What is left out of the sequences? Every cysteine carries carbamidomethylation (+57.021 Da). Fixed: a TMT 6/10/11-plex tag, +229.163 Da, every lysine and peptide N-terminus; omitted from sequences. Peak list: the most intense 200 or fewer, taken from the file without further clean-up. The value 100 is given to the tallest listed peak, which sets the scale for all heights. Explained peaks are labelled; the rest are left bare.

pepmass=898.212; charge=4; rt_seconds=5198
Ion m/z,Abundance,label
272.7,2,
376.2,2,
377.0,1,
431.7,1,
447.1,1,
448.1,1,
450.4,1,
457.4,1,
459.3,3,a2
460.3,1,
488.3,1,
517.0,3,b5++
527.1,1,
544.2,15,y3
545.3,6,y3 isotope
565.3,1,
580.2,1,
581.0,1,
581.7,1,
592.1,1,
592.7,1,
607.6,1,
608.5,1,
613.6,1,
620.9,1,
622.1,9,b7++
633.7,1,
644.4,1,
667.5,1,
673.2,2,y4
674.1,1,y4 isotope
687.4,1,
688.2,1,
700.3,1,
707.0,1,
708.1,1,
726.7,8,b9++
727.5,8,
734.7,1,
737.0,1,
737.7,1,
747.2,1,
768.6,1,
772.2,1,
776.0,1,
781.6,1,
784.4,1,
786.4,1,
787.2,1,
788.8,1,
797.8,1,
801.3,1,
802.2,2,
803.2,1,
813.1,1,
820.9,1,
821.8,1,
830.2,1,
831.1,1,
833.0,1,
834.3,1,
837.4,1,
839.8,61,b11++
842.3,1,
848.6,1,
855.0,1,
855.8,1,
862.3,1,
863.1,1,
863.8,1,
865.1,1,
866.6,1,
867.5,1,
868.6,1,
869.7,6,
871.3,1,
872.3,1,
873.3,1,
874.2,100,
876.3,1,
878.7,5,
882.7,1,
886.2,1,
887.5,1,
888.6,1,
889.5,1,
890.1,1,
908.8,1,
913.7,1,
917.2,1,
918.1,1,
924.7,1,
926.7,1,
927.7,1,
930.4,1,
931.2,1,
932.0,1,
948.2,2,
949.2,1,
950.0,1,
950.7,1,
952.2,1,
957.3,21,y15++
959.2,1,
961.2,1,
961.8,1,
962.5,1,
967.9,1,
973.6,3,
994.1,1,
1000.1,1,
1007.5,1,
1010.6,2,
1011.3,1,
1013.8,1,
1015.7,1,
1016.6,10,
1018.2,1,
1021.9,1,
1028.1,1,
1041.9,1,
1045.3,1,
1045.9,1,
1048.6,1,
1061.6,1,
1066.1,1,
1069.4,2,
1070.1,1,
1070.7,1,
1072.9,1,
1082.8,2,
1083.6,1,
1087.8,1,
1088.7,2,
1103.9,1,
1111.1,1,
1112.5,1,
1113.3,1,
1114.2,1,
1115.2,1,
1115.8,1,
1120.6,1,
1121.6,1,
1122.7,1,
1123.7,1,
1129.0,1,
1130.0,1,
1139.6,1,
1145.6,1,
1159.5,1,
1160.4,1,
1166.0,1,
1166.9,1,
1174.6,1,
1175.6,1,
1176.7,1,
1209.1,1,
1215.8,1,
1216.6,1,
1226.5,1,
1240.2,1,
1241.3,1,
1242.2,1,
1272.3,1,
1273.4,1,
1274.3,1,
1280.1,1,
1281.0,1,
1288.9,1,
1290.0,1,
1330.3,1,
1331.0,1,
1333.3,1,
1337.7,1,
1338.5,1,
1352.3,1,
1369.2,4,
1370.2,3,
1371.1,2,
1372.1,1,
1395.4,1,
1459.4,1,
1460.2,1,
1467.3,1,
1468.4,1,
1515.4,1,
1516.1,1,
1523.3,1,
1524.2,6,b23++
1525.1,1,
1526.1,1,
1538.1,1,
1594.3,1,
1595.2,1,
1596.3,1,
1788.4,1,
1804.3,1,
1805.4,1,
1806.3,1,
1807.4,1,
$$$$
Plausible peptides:
1. EQSTKPIPLPQPPPCEGDNDEEEPAK: 90%
Modified residues: only the fixed ones | Theoretical neutral mass: 3588.8226 Da | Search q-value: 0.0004 | Order taken from the database: E1-K5, P6-I7, P8-L9, P10-Q11, P12-E22, P24-K26

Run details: The sample material stems from Mus musculus. enzyme=trypsin. Fragmentation method: CID. Fragment masses are of low resolution, good to about 0.5 m/z.